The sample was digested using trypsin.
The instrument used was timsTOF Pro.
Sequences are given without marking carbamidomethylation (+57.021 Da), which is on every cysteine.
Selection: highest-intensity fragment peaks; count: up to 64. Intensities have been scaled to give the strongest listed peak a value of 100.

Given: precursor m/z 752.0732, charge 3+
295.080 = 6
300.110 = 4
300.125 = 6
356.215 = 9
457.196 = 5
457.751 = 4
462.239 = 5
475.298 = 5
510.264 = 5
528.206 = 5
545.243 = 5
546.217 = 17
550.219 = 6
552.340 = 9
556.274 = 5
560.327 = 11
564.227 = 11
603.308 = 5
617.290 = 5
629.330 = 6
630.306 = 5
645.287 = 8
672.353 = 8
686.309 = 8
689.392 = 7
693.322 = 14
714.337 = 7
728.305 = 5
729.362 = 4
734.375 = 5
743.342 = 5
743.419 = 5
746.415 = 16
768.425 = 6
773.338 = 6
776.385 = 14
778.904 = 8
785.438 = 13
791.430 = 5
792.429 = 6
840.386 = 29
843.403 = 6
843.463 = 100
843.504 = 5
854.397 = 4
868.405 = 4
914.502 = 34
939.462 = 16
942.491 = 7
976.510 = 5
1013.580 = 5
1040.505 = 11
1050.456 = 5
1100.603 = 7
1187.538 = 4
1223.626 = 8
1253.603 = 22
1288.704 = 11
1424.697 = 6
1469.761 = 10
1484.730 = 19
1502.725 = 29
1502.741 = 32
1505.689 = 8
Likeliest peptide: EIILTQSPGSQSVAPGQSVSIR
Match confidence: strong, 90%
Other candidates: none
Formula: C96H164N28O34 | Calculated mass: 2253.1965 Da | Precursor neutral mass: 2253.198 Da
Fragment matches:
* 689.392 = y6
* 746.415 = y7
* 843.463 = y8
* 914.502 = y9
* 457.751 = y9(2+)
* 1013.580 = y10
* 1100.603 = y11
* 1469.761 = y15
* 778.904 = y16(2+)
* 356.215 = b3
* 785.438 = b7
* 552.340 = b5-H2O
* 1223.626 = b12-H2O
* 556.274 = int. PGSQSV